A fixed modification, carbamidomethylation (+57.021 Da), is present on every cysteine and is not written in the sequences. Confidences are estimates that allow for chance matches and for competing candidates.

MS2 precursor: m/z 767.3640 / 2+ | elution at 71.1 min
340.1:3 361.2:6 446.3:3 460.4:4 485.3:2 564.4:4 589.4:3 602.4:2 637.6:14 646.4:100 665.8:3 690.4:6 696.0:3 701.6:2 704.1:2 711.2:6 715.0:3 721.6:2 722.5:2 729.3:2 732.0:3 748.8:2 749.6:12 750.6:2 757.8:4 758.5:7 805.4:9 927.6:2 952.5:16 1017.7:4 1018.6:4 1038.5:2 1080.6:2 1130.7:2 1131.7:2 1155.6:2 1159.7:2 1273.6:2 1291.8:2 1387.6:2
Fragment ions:
- y3 +GER, 361.2
- y4 +V, 460.4
- y5 +E, 589.4
- y6 +T, 690.4
- y7 +D, 805.4
- y8 +F, 952.5
- y9 +Q, 1080.6
- y11 +PN, 1291.8
- y11 2+, 646.4
- b3 +ELP, 340.1
- b6 +NQF, 729.3
- y11-H2O, 1273.6
- y11-H2O 2+, 637.6
- b5-H2O, 564.4
- b8-H2O, 927.6
- b10-H2O, 1155.6
- p-H2O 2+, 758.5
Call: ELPNQFDTEVGER
Reliability: 0.99
Next best: none
Mods: none
Chemical formula: C65H100N18O25
Calculated mass: 1532.7107 Da
Precursor mass error: +1.8 ppm
Explained intensity: 73%
Cleavages seen: 9 of 12
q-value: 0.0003
From protein: Multidrug resistance ABC transporter ATP-binding/permease protein BmrA (bmrA, O06967)
Protein positions: 463-475
Taxon: Bacillus subtilis

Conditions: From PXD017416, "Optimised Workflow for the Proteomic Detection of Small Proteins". Sample origin: Bacillus subtilis subsp. subtilis str. 168. Sample conditions: strain: 168 trp+; material: cells; extract: trypsin digest; method: LTQ Orbitrap Elite, CID. The protein sample was treated with trypsin for digestion. Precursor fragmentation: CID. Low-resolution MS/MS; allow 0.5 m/z on fragment masses.